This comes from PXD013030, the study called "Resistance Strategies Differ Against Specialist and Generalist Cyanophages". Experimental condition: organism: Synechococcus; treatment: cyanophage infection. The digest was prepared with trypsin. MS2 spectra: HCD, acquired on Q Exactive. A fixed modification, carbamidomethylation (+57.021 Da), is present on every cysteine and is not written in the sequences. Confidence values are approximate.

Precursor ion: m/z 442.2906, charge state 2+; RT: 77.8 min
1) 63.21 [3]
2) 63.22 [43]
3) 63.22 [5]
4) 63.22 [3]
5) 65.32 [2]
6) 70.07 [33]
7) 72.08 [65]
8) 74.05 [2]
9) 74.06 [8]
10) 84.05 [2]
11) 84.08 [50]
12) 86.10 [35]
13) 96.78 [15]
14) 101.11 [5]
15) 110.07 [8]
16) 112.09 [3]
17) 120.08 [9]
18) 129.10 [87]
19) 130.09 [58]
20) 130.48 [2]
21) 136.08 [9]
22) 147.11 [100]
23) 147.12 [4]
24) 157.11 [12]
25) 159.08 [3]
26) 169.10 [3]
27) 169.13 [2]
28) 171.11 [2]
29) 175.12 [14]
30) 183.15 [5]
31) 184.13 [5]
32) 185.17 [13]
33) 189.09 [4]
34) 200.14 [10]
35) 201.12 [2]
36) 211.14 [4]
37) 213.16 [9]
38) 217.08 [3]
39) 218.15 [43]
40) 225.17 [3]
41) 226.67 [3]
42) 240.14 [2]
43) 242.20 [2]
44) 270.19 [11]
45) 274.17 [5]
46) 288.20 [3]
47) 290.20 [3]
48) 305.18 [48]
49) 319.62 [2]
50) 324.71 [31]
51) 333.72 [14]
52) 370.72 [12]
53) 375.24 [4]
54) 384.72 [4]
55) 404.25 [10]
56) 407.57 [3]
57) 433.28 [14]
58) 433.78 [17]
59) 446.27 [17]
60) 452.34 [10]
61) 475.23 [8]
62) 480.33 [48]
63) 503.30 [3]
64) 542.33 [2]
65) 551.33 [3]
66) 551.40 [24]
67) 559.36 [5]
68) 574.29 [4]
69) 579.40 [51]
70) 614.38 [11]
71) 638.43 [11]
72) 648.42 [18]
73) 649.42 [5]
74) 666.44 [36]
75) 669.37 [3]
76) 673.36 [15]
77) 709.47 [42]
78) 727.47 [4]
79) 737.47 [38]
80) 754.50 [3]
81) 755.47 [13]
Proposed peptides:
#1 RLPIVSAK [weak, 50%]
#2 RIPIVSAK [weak, 50%]
Measured neutral mass: 882.567 Da
What each peak is (best match): y1 +K at 147.11, y2 +A at 218.15, y3 +S at 305.18, y4 +V at 404.25, y6 +PI at 614.38, y7 +L at 727.47, b2 +RL at 270.19, b4 +PI at 480.33, b5 +V at 579.40, b5++ at 290.20, b6++ +S at 333.72, b7 +A at 737.47, y1-H2O at 129.10, y1-NH3 at 130.09, y2-H2O at 200.14, y2-NH3 at 201.12, b6-H2O at 648.42, b6-H2O++ at 324.71, a2 at 242.20, a4 at 452.34, a5 at 551.40, a7 at 709.47, p-H2O++ at 433.28, p-NH3++ at 433.78, int(SA) at 159.08, int(LP-CO) at 183.15, int(IV-CO) at 185.17, int(LP) at 211.14, int(IV) at 213.16, immonium P at 70.07, immonium V at 72.08, immonium K-NH3 at 84.08, immonium L/I at 86.10, immonium K at 101.11, immonium R-NH3 at 112.09